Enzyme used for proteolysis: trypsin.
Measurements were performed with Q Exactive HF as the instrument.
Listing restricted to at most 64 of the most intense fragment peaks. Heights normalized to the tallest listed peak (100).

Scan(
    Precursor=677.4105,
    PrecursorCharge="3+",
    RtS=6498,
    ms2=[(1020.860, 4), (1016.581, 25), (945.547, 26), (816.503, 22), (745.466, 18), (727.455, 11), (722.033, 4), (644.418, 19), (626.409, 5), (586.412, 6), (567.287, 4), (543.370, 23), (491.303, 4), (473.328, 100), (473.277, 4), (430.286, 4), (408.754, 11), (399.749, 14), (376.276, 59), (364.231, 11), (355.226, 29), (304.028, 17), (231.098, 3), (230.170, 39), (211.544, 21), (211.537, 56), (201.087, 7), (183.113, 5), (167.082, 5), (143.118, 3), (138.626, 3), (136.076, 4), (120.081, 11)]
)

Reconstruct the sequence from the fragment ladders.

The 3+ precursor ion, m/z 677.4105, has neutral mass 2029.210 Da.

In the y series, reading runs from the C-terminus and begins at water plus a proton (19.018):
y1 376.276: +357.258 = K(+229.16)
y2 473.328: +97.052 = P
y3 586.412: +113.084 = L/I
From the last y ion to the intact peptide (MH+): 1443.80 = a stretch of undetermined residues

From the N-terminus, the b series, with one proton (1.007) as its origin:
b2 430.286: +429.279 = a mass that would fit L/I + S, or T + V, after taking off the terminal +229.16
b3 543.370: +113.084 = L/I
b4 644.418: +101.048 = T
b5 745.466: +101.048 = T
b6 816.503: +71.037 = A
b7 945.547: +129.044 = E
b8 1016.581: +71.034 = A

Across the two ladders, b 1016.581 to the complement of y 586.412: 428.23 = a stretch of undetermined residues

Result: <gap 429.279>LTTAEA<gap 428.23>LPK(tmt), incomplete where a mass is shown. Read L as L or I.

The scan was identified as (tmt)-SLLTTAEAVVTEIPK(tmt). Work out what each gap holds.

Gap 429.279 -> (tmt)-SL (429.279)
Gap 428.23 -> VVTE (428.227)
Whole peptide: calculated 2029.208 Da, measured 2029.210.

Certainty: near certain, 99%
Assignments: {"473.328": "y2", "376.276": "y1", "230.170": "tag ion", "945.547": "b7", "1016.581": "b8", "543.370": "b3", "816.503": "b6", "644.418": "b4", "745.466": "b5", "399.749": "y5-H2O 2+", "408.754": "y5 2+", "727.455": "b5-H2O", "201.087": "int. AE", "586.412": "y3", "626.409": "b4-H2O", "430.286": "b2", "231.098": "int. TE"}